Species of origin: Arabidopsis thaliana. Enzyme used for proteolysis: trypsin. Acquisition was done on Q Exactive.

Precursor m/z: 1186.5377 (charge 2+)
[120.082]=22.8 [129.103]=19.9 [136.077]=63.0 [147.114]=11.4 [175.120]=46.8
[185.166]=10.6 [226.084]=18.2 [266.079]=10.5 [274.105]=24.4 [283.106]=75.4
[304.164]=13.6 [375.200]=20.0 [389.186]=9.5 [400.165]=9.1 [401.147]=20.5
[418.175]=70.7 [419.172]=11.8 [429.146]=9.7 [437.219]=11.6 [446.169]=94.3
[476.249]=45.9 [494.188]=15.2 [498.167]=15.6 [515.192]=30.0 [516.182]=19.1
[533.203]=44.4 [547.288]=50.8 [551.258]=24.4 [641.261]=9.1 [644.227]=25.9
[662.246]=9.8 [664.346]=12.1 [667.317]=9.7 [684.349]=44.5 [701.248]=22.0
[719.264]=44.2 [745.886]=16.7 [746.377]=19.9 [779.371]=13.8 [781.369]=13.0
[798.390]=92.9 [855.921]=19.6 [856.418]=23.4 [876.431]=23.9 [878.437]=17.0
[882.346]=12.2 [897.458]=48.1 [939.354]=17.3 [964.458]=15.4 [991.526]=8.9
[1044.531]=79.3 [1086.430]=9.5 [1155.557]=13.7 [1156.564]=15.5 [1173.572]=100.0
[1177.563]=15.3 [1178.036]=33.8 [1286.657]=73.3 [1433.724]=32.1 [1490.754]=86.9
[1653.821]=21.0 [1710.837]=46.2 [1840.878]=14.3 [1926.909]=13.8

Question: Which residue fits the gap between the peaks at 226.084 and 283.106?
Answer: Delta = 57.022; match: glycine (G) (residue mass 57.021).

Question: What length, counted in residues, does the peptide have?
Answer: 21 residues in total.

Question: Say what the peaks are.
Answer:
y1 175.120
y2 304.164
y3 375.200
y4 476.249
y5 547.288
y6 684.349
y7 798.390
y8 897.458
y9 1044.531
y10 1173.572
y11 1286.657
y12 1433.724
y13 1490.754
y13(2+) 745.886
y14 1653.821
y15 1710.837
y15(2+) 855.921
y17 1926.909
b2 226.084
b3 283.106
b4 446.169
b5 533.203
b6 662.246
b7 719.264
b9 939.354
b10 1086.430
y6-17 667.317
y7-17 781.369
y10-18 1155.557
b3-17 266.079
b4-17 429.146
b5-18 515.192
b5-17 516.182
a4 418.175
p-17(2+) 1178.036
internal-SEG 274.105
imm F 120.082
imm Y 136.077
y15(2+)+i 856.418
y10-18+i 1156.564

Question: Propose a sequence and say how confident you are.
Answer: [-17.0265]-QNGYSEGYGFIEFVNHATAER (confidence 0.99)

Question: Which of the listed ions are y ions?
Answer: y1, y2, y3, y4, y5, y6, y7, y8, y9, y10, y11, y12, y13, y14, y15 and y17.